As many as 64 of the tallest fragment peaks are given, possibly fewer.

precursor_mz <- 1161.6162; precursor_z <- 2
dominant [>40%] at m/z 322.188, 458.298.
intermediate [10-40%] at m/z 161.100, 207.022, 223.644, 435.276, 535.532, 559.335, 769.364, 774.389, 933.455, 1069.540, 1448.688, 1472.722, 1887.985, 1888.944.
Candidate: AIHIHSDMFSVQNGLLTPTLK (90%)
Modifications: none | Mass error: -1.0 ppm | Intensity explained: 65% | Bonds covered: 7 of 20 | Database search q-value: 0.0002 | Protein's organism: Homo sapiens | Order taken from the database: A1-I2, H5-D7, M8-G14, P18-K21
Fragment annotation: 458.298 y4, 559.335 y5 +T, 1887.985 y17, 1069.540 y19++ +HI, 322.188 b3 +AIH, 435.276 b4 +I, 774.389 b7 +HSD, 769.364 b14++

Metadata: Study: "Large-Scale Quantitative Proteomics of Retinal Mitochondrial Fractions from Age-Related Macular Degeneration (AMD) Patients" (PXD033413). Taxonomy: Homo sapiens. Experimental condition: material: retinal pigment epithelium, organelle-enriched fraction; clinical group: no AMD (Minnesota Grading System stage 1). For digestion, trypsin was used. Data acquired on Orbitrap Fusion Lumos.